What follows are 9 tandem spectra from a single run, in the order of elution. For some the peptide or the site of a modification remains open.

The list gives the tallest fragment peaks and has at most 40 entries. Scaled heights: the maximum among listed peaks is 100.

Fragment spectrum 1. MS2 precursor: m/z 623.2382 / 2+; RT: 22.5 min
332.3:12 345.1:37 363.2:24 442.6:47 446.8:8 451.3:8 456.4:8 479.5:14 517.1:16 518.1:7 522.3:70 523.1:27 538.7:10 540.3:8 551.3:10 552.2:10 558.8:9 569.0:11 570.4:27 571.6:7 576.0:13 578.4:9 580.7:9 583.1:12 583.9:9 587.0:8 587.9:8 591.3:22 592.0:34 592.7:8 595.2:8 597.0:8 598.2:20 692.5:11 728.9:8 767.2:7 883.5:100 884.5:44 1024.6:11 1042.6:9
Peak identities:
y(3)	332.3
b(3)-H2O	345.1
b(3)	363.2
y(7)++	442.6
y(8)++	522.3
b(6)	767.2
y(7)	883.5
y(7) iso1	884.5
Peptide call: DSC(cam)PC(cam)M(ox)FQGK
Conf.: 99%
Cleavages seen: 4 of 9

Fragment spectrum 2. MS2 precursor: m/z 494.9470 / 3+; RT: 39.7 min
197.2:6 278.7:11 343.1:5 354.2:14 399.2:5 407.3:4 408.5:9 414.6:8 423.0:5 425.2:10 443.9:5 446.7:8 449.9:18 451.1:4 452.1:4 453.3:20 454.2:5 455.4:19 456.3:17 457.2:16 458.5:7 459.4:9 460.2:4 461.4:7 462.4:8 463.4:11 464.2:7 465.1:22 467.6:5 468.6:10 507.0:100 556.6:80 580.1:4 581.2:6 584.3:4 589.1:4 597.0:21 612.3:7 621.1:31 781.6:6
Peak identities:
y(5)++	278.7
b(3)-H2O	354.2
y(7)++	399.2
b(4)-H2O	453.3
b(4)-H2O iso1	454.2
b(8)-H2O++	455.4
y(4)	459.4
y(9)++	507.0
y(10)++	556.6
y(11)++	621.1
Peptide call: EIEVTNLKPGQVR
Conf.: 99%
Cleavages seen: 6 of 12 | Protein match: Alpha-2-macroglobulin like 1 (A2ML1, A0A8V0ZQ48) | Position in protein: 996-1008

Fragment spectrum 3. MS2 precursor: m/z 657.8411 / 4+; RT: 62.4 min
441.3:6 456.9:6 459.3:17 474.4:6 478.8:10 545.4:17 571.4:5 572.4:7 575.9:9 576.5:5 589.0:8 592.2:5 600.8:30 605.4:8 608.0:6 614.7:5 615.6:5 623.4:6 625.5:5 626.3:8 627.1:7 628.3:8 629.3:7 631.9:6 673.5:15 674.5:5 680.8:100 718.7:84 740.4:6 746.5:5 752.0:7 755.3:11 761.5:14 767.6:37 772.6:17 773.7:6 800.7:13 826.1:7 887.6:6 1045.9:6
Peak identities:
b(4)-H2O	459.3
y(10)++	478.8
y(5)	571.4
b(5)-H2O	572.4
y(18)+++	589.0
y(13)++	626.3
y(6)	628.3
y(21)+++ or b(13)-H2O++	680.8
y(15)++	718.7
y(8)	772.6
y(8) iso1	773.7
y(17)++	826.1
Peptide call: ETVM(ox)LGAFISKPSASHPSGSGTVVPR
Conf.: 90%
Cleavages seen: 8 of 25 | Protein match: Long intergenic non-protein coding RNA 954 (LINC00954, A0A8V0XAA5) | Position in protein: 703-728

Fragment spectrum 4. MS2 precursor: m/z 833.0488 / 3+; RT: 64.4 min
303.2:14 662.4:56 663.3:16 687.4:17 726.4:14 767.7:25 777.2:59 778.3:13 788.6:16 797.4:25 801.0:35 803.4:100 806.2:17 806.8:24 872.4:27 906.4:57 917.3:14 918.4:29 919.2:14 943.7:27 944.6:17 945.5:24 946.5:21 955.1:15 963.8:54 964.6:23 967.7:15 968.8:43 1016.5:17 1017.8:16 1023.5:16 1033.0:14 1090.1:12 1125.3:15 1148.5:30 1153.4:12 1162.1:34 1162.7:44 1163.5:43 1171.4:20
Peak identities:
b(3)	303.2
y(5)	662.4
y(5) iso1	663.3
b(6)	687.4
y(13)++	777.2
y(7)-NH3	872.4
y(15)++	906.4
b(16)++	918.4
b(8)	945.5
y(16)++	963.8
b(9)	1016.5
b(20)++	1162.1
Peptide call: C(cam)AALRDEEAFTSWAARPC(cam)TER
Conf.: 90%
Cleavages seen: 7 of 20

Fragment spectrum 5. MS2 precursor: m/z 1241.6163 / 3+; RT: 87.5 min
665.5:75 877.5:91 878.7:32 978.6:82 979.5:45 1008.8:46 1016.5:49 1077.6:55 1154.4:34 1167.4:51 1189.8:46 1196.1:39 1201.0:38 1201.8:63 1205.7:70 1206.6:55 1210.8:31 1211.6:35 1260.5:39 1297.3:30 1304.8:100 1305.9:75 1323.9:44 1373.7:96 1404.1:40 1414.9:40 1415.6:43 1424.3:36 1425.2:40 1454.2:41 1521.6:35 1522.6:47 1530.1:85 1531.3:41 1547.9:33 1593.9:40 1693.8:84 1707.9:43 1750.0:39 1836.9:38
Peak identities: no ion series assigned
Peptide call: no peptide assigned

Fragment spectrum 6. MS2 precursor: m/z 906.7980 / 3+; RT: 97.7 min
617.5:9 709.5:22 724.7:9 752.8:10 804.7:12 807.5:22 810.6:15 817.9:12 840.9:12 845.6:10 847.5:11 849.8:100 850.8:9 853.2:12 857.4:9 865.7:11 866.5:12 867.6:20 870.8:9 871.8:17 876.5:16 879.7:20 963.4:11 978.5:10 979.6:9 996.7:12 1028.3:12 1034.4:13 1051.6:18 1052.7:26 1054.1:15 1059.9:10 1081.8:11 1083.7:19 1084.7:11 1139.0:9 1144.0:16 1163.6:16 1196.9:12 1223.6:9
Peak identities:
y(6)	709.5
y(7)	810.6
b(18)-H2O++	853.2
b(9)	867.6
y(9)	996.7
b(11)	1051.6
b(22)++	1054.1
y(20)++	1059.9
y(10)	1083.7
y(10) iso1	1084.7
y(11)	1196.9
b(13)	1223.6
Peptide call: GGANPGFHEAIGDVLSLSVSTPSHLQK
Conf.: 90%
Cleavages seen: 10 of 26 | Protein match: Angiotensin-converting enzyme (ACE, Q10751) | Position in protein: 396-422

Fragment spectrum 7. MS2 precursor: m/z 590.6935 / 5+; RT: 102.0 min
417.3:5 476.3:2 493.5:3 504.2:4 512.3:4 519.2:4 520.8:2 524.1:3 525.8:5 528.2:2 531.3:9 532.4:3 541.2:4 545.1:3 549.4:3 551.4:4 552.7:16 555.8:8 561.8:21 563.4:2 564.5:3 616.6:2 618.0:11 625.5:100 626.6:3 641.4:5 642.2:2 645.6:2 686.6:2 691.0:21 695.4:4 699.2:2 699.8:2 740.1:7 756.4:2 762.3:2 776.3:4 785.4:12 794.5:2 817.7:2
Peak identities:
y(16)+++	618.0
y(11)++	625.5
b(6)	756.4
b(14)-H2O++ or a(7)	785.4
Peptide call: ATPC(cam)YYGNTATVQC(cam)LPEGHFVLVVPR
Conf.: 90%
Cleavages seen: 3 of 25 | Protein match: Zona pellucida glycoprotein 1 (ZP1, A0A8V0Z7G6) | Position in protein: 679-704

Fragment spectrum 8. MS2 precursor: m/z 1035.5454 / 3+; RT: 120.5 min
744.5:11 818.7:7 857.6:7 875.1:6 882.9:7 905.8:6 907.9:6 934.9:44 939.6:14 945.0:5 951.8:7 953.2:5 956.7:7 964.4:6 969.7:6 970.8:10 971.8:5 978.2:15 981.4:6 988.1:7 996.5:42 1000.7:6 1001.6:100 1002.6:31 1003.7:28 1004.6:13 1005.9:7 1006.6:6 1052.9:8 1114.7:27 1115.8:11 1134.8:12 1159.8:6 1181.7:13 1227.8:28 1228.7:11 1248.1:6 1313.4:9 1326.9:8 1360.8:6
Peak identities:
b(6)	744.5
b(17)++	939.6
b(18)++	996.5
y(9)	1001.6
y(9) iso1	1002.6
b(19)++	1052.9
y(10)	1114.7
y(10) iso1	1115.8
a(10)	1134.8
y(11)	1227.8
y(11) iso1	1228.7
y(12)	1326.9
Peptide call: M(ox)KILELPYASGDLSMLVLLPDEVSGLER
Conf.: 85%
Lower-ranked matches: none of these (prob. 15%)
Cleavages seen: 5 of 27

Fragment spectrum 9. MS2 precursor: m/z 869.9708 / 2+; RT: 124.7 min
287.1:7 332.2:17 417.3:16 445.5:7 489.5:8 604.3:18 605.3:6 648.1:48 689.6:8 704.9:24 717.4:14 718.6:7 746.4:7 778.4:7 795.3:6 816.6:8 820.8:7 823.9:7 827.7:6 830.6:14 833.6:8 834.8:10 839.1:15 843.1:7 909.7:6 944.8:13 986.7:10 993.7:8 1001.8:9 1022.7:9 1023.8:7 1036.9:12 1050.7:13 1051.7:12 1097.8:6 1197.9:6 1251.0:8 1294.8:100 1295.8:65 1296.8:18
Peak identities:
b(3)	332.2
a(4)	417.3
b(4)	445.5
y(3)	489.5
y(4)	604.3
y(4) iso1	605.3
y(10)++	648.1
b(6)	689.6
y(11)++	704.9
y(5)	717.4
b(7)	746.4
y(12)++	778.4
y(6)	830.6
b(8)	909.7
y(7)	993.7
b(9)	1022.7
b(9) iso1	1023.8
y(8)	1050.7
y(9)	1197.9
b(11)	1251.0
y(10)	1294.8
y(10) iso1	1295.8
Peptide call: IAFLPFGYLIDQWR
Conf.: 99%
Cleavages seen: 10 of 13 | Protein match: Angiotensin-converting enzyme (ACE, Q10751) | Position in protein: 448-461

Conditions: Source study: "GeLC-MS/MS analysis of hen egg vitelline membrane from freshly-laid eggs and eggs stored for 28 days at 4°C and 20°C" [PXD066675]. organism=Gallus gallus. The study asks how the proteome of the hen egg vitelline membrane changes during 28 days of egg storage at 4 °C and at 20 °C. Membranes from freshly laid eggs and from stored eggs were pooled (six pools of four eggs per condition) and analysed by label-free GeLC-MS/MS in technical triplicate. Conditions of this sample: strain: Lohmann Tradition laying hens; material: egg vitelline membrane; time: 28 days storage; treatment: storage at 20 °C. Protease: trypsin. Data acquired on LTQ Orbitrap Velos. The fragment scans are low resolution (about ±0.5 m/z).